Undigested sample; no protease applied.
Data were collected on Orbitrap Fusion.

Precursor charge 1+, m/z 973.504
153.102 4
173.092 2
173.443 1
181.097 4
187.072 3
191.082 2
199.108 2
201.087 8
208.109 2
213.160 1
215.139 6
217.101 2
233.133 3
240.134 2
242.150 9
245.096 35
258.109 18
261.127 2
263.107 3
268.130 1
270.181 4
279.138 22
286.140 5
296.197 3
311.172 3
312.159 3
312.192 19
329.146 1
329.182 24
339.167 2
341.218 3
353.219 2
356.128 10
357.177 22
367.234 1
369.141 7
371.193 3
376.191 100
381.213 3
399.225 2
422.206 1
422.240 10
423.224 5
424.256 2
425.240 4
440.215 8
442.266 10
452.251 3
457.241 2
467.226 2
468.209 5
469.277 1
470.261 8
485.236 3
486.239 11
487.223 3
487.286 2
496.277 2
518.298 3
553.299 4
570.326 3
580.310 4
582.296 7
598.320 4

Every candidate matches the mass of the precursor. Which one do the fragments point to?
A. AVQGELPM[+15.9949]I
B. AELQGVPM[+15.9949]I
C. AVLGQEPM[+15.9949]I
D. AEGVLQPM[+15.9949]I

Answer: D
Ion types: b and y; matched: 4 for A, 4 for B, 5 for C and 7 for D.

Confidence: confident, 99%
Peak identities: 173.092 a2+; 187.072 EG internal; 201.087 b2+; 213.160 VL internal; 215.139 y2-CH4SO+; 217.101 PM[+15.9949]-CO internal; 242.150 LQ internal; 245.096 PM[+15.9949] internal; 258.109 b3+; 261.127 y2-H2O+; 268.130 EGV-H2O internal; 270.181 GVL internal; 279.138 y2+; 286.140 EGV internal; 312.192 y3-CH4SO+; 329.182 a4+; 339.167 b4-H2O+; 341.218 VLQ internal; 357.177 b4+; 376.191 y3+; 399.225 EGVL internal; 442.266 a5+; 452.251 b5-H2O+; 470.261 b5+; 486.239 y4-H2O+; 487.223 y4-NH3+; 570.326 a6+; 580.310 b6-H2O+; 598.320 b6+